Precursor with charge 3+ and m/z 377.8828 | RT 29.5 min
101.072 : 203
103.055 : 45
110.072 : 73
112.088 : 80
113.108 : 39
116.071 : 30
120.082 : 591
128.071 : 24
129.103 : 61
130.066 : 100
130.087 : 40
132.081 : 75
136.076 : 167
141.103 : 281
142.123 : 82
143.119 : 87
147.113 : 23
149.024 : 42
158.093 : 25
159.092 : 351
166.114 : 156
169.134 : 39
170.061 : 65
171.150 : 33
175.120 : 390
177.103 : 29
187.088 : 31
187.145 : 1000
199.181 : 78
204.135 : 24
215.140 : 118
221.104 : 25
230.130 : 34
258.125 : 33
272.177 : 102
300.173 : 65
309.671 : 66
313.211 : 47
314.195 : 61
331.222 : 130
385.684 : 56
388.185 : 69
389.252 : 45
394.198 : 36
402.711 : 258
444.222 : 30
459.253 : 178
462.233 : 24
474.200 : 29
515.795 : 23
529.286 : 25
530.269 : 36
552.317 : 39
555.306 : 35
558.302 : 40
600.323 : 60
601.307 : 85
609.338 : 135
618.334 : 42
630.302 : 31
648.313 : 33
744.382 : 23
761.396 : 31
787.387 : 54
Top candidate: LTWLASERR - weak, 60%; else LTLWASERR - very weak, 35%
The order of two neighbouring residues is in doubt.
Observed mass: 1130.627 Da
Marked peaks for the first candidate:
y_1 175.120
y_2 331.222
y_2++ 166.114
y_5 618.334
y_5++ 309.671
y_7++ 459.253
b_2 215.140
y_1-NH3 158.093
y_2-H2O 313.211
y_2-NH3 314.195
y_4-H2O 529.286
y_4-NH3 530.269
y_5-H2O 600.323
y_5-NH3 601.307
a_2 187.145
int(WL-CO) 272.177
int(WL) 300.173
int(ASER) 444.222
immonium R-NH3 112.088
immonium W 159.092

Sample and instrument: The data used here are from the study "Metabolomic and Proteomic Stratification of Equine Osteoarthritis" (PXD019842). Derived from Equus caballus. Proteolysis: trypsin. The spectra were recorded on Q Exactive.